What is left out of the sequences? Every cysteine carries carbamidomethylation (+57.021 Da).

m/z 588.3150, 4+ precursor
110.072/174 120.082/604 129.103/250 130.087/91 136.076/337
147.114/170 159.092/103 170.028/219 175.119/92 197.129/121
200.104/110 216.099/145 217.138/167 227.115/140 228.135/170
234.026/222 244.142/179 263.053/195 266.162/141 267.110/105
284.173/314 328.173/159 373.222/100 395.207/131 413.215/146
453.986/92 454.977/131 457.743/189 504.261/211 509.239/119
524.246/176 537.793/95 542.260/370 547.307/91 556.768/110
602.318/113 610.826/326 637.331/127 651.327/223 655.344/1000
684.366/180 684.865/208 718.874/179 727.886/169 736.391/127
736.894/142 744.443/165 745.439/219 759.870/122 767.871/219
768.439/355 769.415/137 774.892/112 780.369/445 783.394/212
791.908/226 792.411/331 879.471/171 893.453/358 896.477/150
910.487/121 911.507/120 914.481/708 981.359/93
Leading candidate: SRPYFELKAQFSQILEEHK
Conf.: confident
Competing matches: -
Mods: none | Elemental formula: C108H164N28O31 | Precursor error: +8.1 ppm | Share of listed intensity explained: 68% | Protein: SH3 domain-binding protein 5-like (SH3BP5L, Q7L8J4) | Precursor neutral mass: 2349.231 Da
Ions assigned: {"655.344": "y5", "120.082": "immonium F", "780.369": "b6", "542.260": "y4", "893.453": "b7", "768.439": "y6", "136.076": "immonium Y", "792.411": "b13++ iso1", "610.826": "b10++", "284.173": "y2", "129.103": "y1-H2O", "791.908": "b13++", "651.327": "b5", "783.394": "b13-NH3++", "504.261": "b4", "684.865": "b11++ iso1", "684.366": "b11++", "244.142": "b2", "718.874": "b12-H2O++", "524.246": "y4-H2O", "110.072": "immonium H", "879.471": "y7-NH3", "147.114": "y1", "727.886": "b12++", "328.173": "y5++", "896.477": "y7", "413.215": "y3", "216.099": "internal-SQ", "266.162": "y2-H2O", "227.115": "b2-NH3", "395.207": "y3-H2O", "637.331": "y5-H2O", "509.239": "internal-LEEH", "602.318": "b10-NH3++", "200.104": "internal-AQ", "267.110": "internal-EH", "537.793": "b9-H2O++", "130.087": "y1-NH3"}

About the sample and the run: This sample is of Homo sapiens origin. Protein digestion was performed with trypsin. Tandem mass spectra were obtained by HCD.